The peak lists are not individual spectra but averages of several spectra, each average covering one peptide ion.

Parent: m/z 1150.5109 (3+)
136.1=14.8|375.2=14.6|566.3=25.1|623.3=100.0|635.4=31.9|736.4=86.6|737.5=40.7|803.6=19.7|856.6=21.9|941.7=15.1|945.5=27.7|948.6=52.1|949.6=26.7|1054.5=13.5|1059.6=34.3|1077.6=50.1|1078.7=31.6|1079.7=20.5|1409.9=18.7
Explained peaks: 566.3 (y4) | 623.3 (y5) | 635.4 (b5) | 736.4 (y6) | 737.5 (y6 13C) | 803.6 (a7) | 945.5 (b8) | 948.6 (y8) | 949.6 (y8 13C) | 1059.6 (y9-H2O) | 1077.6 (y9) | 1078.7 (y9 13C)
Possible sequences:
1. SDFREPVNIGSDEM(+15.99)VSM(+15.99)N(+0.98)EMAEIVLGFEDR (25%)
2. SDFREPVNIGSDEM(+15.99)VSMN(+0.98)EM(+15.99)AEIVLGFEDR (15%)
3. SDFREPVNIGSDEMVSM(+15.99)N(+0.98)EM(+15.99)AEIVLGFEDR (10%)
4. SDFREPVN(+0.98)IGSDEM(+15.99)VSM(+15.99)NEMAEIVLGFEDR (5%)
5. something else (45%)
These differ only in where the modification sits.

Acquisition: Sample species: Zea mays. Peptides were fragmented with HCD. Fragment m/z values are accurate only to about 0.5.